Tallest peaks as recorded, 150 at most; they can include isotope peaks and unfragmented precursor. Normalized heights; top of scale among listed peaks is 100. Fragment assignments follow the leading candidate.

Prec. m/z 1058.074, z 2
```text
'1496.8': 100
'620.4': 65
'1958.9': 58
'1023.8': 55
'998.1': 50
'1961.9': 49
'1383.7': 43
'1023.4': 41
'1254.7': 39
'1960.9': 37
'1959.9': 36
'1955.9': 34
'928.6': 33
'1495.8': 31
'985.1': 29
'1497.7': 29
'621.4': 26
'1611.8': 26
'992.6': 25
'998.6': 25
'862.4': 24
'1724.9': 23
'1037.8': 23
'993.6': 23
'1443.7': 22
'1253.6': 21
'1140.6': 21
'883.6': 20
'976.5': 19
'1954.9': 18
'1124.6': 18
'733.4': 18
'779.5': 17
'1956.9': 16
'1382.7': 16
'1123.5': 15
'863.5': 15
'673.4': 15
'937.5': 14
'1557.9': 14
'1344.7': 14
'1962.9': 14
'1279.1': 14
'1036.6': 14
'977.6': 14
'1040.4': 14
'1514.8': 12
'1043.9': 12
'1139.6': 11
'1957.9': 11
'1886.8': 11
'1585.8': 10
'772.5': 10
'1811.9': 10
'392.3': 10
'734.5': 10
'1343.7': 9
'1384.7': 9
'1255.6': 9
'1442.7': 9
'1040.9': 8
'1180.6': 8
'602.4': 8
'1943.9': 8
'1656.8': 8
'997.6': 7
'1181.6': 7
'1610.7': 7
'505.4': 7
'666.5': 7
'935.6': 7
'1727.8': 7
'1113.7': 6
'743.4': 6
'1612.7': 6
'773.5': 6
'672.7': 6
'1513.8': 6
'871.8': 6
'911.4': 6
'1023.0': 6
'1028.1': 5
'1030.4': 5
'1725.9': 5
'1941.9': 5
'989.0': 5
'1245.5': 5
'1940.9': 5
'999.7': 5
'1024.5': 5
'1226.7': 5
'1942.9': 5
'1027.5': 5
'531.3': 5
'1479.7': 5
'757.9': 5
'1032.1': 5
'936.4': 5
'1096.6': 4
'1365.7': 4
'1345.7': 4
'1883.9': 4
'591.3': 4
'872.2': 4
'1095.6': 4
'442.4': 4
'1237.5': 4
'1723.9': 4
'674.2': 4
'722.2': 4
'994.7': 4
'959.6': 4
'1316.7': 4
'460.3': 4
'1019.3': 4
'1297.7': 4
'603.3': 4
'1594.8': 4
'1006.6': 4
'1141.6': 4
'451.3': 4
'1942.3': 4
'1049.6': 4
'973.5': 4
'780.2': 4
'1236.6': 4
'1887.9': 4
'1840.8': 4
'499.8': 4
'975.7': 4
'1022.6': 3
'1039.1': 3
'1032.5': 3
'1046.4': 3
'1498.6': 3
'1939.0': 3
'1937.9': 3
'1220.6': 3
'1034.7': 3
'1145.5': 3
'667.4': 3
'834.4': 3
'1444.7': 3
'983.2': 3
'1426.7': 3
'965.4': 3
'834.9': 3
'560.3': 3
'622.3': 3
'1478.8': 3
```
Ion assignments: 392.3 (b1); 442.4 (y4-H2O); 460.3 (y4); 505.4 (b2); 531.3 (y5); 602.4 (y6 or b3-H2O); 620.4 (b3); 621.4 (b3 iso1); 673.4 (y7); 674.2 (y7 iso1); 733.4 (b4); 734.5 (b4 iso1); 772.5 (y8); 773.5 (y8 iso1); 834.4 (a5); 862.4 (b5); 863.5 (b5 iso1); 935.6 (y9); 936.4 (y9 iso1); 959.6 (b6-NH3); 976.5 (b6); 977.6 (b6 iso1); 992.6 (y10); 1095.6 (a7); 1123.5 (b7); 1139.6 (y11); 1180.6 (b8); 1181.6 (b8 iso1); 1236.6 (y12-NH3); 1253.6 (y12); 1343.7 (b9); 1365.7 (y13-NH3); 1382.7 (y13); 1442.7 (b10); 1478.8 (y14-NH3); 1495.8 (y14); 1496.8 (b11-NH3); 1497.7 (b11-NH3 iso1); 1513.8 (b11); 1610.7 (y15); 1723.9 (y16); 1940.9 (b16); 1941.9 (b16 iso1)
Candidates:
1) (tmtpro)-SLDIENFGYVAAAALTR | 99%
Formula: C89[13C]7H152N22[15N]2O29 | Calculated mass: 2114.1333 Da | Intensity explained: 33% | Bonds covered: 14 of 16 | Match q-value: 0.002

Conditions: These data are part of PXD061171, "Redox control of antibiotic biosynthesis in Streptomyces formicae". organism=Streptomyces formicae. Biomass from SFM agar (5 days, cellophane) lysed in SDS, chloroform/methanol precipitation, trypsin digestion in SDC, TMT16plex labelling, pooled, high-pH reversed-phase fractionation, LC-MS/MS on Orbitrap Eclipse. The digesting enzyme was trypsin. Precursors were fragmented using CID; instrument: Orbitrap Eclipse. Fragment tolerance: 0.5 m/z.